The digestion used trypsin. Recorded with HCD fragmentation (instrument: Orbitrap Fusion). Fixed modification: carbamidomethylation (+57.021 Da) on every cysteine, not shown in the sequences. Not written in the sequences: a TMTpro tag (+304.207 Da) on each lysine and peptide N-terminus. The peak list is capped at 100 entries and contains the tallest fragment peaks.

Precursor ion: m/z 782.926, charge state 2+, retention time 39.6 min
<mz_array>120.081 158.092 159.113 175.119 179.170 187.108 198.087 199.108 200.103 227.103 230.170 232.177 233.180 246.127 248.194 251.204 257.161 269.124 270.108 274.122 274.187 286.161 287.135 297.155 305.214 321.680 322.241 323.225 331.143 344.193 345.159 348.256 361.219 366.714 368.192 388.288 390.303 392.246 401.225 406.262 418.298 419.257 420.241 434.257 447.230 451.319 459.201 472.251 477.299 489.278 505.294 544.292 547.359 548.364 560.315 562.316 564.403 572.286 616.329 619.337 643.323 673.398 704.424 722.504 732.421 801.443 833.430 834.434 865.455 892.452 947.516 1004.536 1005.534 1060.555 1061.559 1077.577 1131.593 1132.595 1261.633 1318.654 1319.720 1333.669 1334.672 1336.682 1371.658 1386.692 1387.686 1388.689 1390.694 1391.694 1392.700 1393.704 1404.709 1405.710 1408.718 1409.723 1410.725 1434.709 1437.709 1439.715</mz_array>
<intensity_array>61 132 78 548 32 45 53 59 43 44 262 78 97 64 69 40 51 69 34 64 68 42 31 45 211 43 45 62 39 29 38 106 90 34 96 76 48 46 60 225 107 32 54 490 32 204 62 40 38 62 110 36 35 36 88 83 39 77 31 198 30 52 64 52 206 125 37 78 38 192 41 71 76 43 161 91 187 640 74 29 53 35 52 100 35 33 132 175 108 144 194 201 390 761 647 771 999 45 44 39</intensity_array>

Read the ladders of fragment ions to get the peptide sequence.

Precursor: m/z 782.926; charge: 2+; neutral mass: 1563.837 Da.

y ladder, starting at 19.018 for water plus a proton, read from the C-terminus:
y1 175.119: +156.101 = R
y2 274.187: +99.068 = V
y3 361.219: +87.032 = S
y4 489.278: +128.059 = Q
y5 560.315: +71.037 = A
y6 673.398: +113.083 = L/I
y7 833.430: +160.032 = C(+57.02)
y 1060.555: +227.125 = a mass that would fit A + R, or L/I + N, or Q + V
y 1131.593: +71.038 = A
The whole peptide (MH+) lies 433.25 above the last y ion, matching E with the terminal +304.21

For the b series, read from the N-terminus and start from a proton (1.007):
b1 434.257: +433.250 = E with the terminal +304.21
b2 505.294: +71.037 = A
b3 562.316: +57.022 = G
b4 619.337: +57.021 = G
b5 732.421: +113.084 = L/I
b6 892.452: +160.031 = C(+57.02)
b7 1005.534: +113.082 = L/I

Match = EAGGLCIAQSVR, mass (calc.) = 1563.836 Da. Telling L from I takes more than these masses.

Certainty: 0.99
Ions assigned: 158.092 is y1-NH3 | 175.119 is y1 | 257.161 is y2-NH3 | 269.124 is int. AQS-H2O | 274.187 is y2 | 287.135 is int. AQS | 305.214 is intact tag | 331.143 is int. GLC | 344.193 is y3-NH3 | 345.159 is int. CIA | 361.219 is y3 | 406.262 is a1 | 434.257 is b1 | 472.251 is y4-NH3 | 477.299 is a2 | 489.278 is y4 | 505.294 is b2 | 560.315 is y5 | 562.316 is b3 | 619.337 is b4 | 673.398 is y6 | 704.424 is a5 | 732.421 is b5 | 833.430 is y7 | 892.452 is b6 | 1005.534 is b7 | 1060.555 is y10 | 1131.593 is y11